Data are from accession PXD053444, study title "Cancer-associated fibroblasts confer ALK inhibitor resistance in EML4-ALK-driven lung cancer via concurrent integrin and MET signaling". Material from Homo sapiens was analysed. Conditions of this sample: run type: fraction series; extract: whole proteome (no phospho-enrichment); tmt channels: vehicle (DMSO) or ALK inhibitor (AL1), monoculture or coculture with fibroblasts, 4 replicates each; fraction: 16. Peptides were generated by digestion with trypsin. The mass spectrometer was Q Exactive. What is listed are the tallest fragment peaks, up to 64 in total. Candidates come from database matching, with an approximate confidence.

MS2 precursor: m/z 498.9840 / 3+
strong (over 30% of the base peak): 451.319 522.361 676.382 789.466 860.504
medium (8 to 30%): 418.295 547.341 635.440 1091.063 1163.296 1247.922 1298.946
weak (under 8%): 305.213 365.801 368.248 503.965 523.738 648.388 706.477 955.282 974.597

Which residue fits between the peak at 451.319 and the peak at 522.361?
Between the peaks lies a gap of 71.042, matching alanine (A), for which the residue mass is 71.037.

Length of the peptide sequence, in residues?
Residue count: 8.

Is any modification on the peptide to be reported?
Yes, this peptide carries a TMTpro tag on the N-terminus and a TMTpro tag on K8.

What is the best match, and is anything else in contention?
[TMTpro]-IEELALAK[TMTpro]
Estimated probability: 90%
Competing matches: [TMTpro]-IEELAIAK[TMTpro] [5%]
The I/L forms fit the peaks equally well.

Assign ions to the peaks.
451.319 y1+, 522.361 y2+, 635.440 y3+, 706.477 y4+, 418.295 b1+, 547.341 b2+, 676.382 b3+, 789.466 b4+, 860.504 b5+, 648.388 a3+, 305.213 tag ion

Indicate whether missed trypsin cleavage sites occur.
None.